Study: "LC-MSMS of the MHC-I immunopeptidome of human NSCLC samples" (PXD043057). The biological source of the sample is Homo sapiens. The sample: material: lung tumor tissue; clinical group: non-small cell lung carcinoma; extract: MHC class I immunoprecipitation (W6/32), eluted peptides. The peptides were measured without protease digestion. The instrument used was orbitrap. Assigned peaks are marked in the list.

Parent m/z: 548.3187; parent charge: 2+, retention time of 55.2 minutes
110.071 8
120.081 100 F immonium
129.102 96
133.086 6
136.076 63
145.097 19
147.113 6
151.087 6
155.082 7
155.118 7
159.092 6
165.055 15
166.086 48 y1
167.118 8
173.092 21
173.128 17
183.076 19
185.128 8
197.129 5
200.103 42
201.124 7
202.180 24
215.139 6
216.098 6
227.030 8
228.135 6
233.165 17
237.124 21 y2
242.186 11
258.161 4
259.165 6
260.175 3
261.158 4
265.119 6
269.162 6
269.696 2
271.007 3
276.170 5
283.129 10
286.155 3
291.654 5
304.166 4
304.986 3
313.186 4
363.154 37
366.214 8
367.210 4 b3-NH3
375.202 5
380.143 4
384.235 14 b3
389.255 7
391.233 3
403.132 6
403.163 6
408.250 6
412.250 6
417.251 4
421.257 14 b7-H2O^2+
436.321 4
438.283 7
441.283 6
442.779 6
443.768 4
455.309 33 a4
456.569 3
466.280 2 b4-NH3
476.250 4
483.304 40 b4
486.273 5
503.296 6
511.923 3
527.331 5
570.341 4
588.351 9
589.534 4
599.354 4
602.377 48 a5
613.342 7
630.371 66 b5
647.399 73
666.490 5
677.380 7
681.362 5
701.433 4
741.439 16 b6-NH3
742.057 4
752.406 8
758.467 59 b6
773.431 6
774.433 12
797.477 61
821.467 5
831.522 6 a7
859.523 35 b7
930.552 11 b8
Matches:
- RINVFKTAF | secure, 99%
Mods: none | Error: -0.7 ppm | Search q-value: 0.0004 | Protein match: E3 ubiquitin-protein ligase HECTD1 (HECTD1, Q9ULT8) | Order taken from the database: R1-N3